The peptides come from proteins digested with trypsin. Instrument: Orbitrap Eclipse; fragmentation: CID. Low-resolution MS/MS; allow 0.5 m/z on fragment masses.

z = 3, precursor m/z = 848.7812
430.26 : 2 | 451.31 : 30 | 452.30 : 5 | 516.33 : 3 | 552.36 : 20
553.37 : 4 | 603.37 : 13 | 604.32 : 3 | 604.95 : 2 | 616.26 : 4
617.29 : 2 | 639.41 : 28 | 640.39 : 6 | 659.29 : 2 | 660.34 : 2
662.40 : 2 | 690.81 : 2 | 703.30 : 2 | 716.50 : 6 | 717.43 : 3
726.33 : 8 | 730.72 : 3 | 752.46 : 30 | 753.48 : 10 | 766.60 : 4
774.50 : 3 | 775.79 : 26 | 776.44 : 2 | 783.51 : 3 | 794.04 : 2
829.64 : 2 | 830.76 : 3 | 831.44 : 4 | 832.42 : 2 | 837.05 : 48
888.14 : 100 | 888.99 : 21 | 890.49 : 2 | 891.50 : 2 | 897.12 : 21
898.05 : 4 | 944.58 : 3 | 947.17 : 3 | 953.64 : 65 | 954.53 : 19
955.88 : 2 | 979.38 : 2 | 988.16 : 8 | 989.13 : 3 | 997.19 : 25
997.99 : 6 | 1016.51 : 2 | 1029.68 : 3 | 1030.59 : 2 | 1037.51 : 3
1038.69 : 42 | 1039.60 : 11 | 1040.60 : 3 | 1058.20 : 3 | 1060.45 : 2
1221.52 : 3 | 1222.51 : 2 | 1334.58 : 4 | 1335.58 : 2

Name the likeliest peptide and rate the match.
TSQIGESFEEILEETVISTK(+304.21)
How sure: 99%

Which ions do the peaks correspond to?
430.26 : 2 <b4> | 451.31 : 30 <y1> | 452.30 : 5 <y1 13C> | 516.33 : 3 <n/a> | 552.36 : 20 <y2>
553.37 : 4 <y2 13C> | 603.37 : 13 <n/a> | 604.32 : 3 <n/a> | 604.95 : 2 <n/a> | 616.26 : 4 <b6>
617.29 : 2 <b6 13C> | 639.41 : 28 <y3> | 640.39 : 6 <y3 13C> | 659.29 : 2 <n/a> | 660.34 : 2 <n/a>
662.40 : 2 <n/a> | 690.81 : 2 <n/a> | 703.30 : 2 <b7> | 716.50 : 6 <n/a> | 717.43 : 3 <n/a>
726.33 : 8 <n/a> | 730.72 : 3 <n/a> | 752.46 : 30 <y4> | 753.48 : 10 <y4 13C> | 766.60 : 4 <n/a>
774.50 : 3 <n/a> | 775.79 : 26 <n/a> | 776.44 : 2 <n/a> | 783.51 : 3 <y11^2> | 794.04 : 2 <n/a>
829.64 : 2 <n/a> | 830.76 : 3 <n/a> | 831.44 : 4 <n/a> | 832.42 : 2 <n/a> | 837.05 : 48 <n/a>
888.14 : 100 <b16-H2O^2> | 888.99 : 21 <n/a> | 890.49 : 2 <n/a> | 891.50 : 2 <n/a> | 897.12 : 21 <b16^2>
898.05 : 4 <n/a> | 944.58 : 3 <b17-H2O^2> | 947.17 : 3 <n/a> | 953.64 : 65 <b17^2> | 954.53 : 19 <n/a>
955.88 : 2 <n/a> | 979.38 : 2 <b9> | 988.16 : 8 <b18-H2O^2> | 989.13 : 3 <n/a> | 997.19 : 25 <b18^2>
997.99 : 6 <n/a> | 1016.51 : 2 <n/a> | 1029.68 : 3 <y15^2> | 1030.59 : 2 <n/a> | 1037.51 : 3 <n/a>
1038.69 : 42 <b19-H2O^2> | 1039.60 : 11 <n/a> | 1040.60 : 3 <n/a> | 1058.20 : 3 <y16^2> | 1060.45 : 2 <n/a>
1221.52 : 3 <b11> | 1222.51 : 2 <b11 13C> | 1334.58 : 4 <b12> | 1335.58 : 2 <b12 13C>

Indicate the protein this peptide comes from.
Alpha-internexin (INA, Q16352), residues 463 to 482.

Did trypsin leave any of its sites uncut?
Missed sites: 0.

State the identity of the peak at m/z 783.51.
m/z 783.51 is assigned as y11^2, that is, the last 11 residues (EILEETVISTK), charge 2+.

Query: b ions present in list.
b4, b6, b7, b9, b11, b12, b16, b17 and b18.